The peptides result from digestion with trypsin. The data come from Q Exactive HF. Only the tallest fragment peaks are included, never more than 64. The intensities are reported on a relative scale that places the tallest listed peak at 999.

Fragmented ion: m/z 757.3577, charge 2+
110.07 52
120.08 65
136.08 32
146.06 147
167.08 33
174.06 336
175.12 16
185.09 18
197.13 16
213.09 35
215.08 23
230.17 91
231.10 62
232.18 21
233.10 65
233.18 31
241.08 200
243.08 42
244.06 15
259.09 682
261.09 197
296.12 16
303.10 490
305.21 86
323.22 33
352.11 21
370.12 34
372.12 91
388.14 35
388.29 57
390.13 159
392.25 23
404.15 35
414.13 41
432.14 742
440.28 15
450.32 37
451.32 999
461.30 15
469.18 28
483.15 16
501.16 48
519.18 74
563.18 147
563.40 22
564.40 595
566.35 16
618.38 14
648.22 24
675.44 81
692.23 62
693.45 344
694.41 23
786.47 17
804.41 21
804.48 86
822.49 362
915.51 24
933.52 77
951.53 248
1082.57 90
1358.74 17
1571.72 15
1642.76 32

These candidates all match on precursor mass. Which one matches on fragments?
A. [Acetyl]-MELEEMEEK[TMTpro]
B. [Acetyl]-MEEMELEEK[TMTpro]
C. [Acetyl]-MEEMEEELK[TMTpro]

Candidate C.

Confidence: 99%
Assigned peaks: {"a1": 146.06, "b1": 174.06, "internal EE-CO": 231.10, "internal EM-CO": 233.10, "internal EE-H2O": 241.08, "internal EM-H2O": 243.08, "internal EE": 259.09, "internal EM": 261.09, "b2": 303.10, "cleaved tag": 305.21, "internal EEE-H2O": 370.12, "internal EEM-H2O": 372.12, "internal EEE": 388.14, "internal EEM": 390.13, "a3": 404.15, "b3-H2O": 414.13, "b3": 432.14, "y1": 451.32, "internal EEME": 519.18, "b4": 563.18, "y2": 564.40, "y3-H2O": 675.44, "b5": 692.23, "y3": 693.45, "y4-H2O": 804.48, "y4": 822.49, "y5-H2O": 933.52, "y5": 951.53, "y6": 1082.57}